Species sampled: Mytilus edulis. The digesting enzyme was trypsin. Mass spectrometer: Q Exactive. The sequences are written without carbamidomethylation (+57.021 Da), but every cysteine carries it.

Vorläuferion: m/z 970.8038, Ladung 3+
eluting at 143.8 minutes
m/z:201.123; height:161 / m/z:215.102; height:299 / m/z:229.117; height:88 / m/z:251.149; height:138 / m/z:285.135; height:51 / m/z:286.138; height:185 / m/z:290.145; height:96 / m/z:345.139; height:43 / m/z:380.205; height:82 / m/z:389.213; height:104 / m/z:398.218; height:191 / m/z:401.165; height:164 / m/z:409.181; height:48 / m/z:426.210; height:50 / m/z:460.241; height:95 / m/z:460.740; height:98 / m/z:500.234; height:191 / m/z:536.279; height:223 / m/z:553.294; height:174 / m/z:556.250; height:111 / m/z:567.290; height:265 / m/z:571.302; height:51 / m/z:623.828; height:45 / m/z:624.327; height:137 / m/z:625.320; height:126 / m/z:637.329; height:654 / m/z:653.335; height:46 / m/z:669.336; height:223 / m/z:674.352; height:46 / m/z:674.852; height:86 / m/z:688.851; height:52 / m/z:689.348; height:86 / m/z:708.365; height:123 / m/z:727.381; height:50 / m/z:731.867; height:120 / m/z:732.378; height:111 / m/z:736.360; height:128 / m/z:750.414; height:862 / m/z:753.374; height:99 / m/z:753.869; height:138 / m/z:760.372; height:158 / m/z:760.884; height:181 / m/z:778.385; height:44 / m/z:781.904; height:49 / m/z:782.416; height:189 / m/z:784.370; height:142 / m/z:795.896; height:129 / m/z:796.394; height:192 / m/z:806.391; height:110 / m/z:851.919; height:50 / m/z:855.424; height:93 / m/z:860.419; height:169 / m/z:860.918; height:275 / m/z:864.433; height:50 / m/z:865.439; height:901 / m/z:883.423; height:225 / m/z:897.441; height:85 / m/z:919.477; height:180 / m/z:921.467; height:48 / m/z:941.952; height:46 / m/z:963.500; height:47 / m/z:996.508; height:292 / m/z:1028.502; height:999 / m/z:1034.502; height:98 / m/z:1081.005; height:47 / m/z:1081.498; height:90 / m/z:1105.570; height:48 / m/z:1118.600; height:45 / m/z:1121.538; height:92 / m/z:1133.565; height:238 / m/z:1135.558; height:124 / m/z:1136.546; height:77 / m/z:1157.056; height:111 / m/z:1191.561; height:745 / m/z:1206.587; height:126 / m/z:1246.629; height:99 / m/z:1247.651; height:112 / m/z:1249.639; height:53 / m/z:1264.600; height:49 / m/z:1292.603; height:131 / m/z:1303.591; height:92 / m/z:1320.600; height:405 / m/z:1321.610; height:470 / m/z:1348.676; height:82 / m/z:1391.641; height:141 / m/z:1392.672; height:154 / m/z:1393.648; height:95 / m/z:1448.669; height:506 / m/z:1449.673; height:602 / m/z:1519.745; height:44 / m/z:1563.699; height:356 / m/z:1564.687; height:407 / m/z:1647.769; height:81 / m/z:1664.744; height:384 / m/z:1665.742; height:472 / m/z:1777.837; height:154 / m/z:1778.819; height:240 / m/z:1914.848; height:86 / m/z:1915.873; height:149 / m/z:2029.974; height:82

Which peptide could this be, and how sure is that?
VDLGDVHFLHLTDGAEYYDITFVDR
Chance of being right: 0.99

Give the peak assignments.
1028.502 y(8)
865.439 y(7)
750.414 y(6)
1191.561 y(9)
637.329 y(5)
1449.673 y(12) M+1
1448.669 y(12)
1665.742 y(14) M+1
1321.610 y(10) M+1
1320.600 y(10)
1664.744 y(14)
1563.699 y(13)
215.102 b(2)
996.508 b(9)
860.918 b(16)++ M+1
567.290 b(10)++
1133.565 b(10)
883.423 b(8)
536.279 y(4)
796.394 b(15)++ M+1
398.218 int HFL
500.234 b(5)
286.138 int DLG
860.419 b(16)++
401.165 int DLGD
201.123 int DL-CO
760.372 b(14)++
1777.837 y(15)
1391.641 y(11)
251.149 int LH
795.896 b(15)++
736.360 b(7)
708.365 a(7)
731.867 b(13)++
389.213 y(3)
290.145 y(2)
1303.591 y(10)-NH3
1081.498 b(19)++ M+1
229.117 int DL
285.135 int HF
409.181 int GDVH
1105.570 a(10)
1081.005 b(19)++
674.352 b(12)++
941.952 b(17)++
623.828 b(11)++
1519.745 b(14)
345.139 int TDGA

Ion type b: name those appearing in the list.
b2, b5, b7, b8, b9, b10, b11, b12, b13, b14, b15, b16, b17 and b19.

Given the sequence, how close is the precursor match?
The theoretical m/z is 970.8030, which gives an error of +0.8 ppm.

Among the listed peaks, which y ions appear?
y2, y3, y4, y5, y6, y7, y8, y9, y10, y11, y12, y13, y14 and y15.

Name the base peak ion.
m/z 1028.502 is assigned as y(8), that is, the last 8 residues (YDITFVDR), charge 1+.